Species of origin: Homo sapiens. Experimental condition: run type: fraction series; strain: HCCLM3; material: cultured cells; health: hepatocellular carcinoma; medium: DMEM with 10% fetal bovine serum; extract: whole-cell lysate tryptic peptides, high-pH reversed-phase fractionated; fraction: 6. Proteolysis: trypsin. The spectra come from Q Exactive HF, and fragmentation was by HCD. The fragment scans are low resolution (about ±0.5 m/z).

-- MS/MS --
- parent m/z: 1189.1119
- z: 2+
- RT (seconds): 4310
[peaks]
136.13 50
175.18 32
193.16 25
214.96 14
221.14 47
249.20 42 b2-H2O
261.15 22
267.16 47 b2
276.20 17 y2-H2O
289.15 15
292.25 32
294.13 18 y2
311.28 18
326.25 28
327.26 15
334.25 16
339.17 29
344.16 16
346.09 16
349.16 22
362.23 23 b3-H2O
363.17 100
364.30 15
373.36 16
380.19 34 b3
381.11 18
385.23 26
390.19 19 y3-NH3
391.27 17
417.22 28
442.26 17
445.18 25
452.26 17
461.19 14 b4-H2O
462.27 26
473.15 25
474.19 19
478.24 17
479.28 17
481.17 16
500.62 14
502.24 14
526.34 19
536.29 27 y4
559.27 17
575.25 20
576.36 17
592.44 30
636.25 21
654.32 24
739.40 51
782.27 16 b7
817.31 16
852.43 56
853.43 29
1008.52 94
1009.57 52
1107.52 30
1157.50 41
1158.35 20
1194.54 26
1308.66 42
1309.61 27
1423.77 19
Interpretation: EHLVDMGITHGPAIQIEELFK
How sure: 0.90
Modified residues: none
Chemical formula: C107H169N27O32S
Backbone bonds with an ion: 5 of 20
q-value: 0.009
From protein: Sterile alpha motif domain-containing protein 9 (SAMD9, Q5K651)
Protein positions: 52-72
Neutral mass: 2376.209 Da
Residues whose order the peaks leave open: E1-H2, V4-G7, I8-E17, E18-L19, F20-K21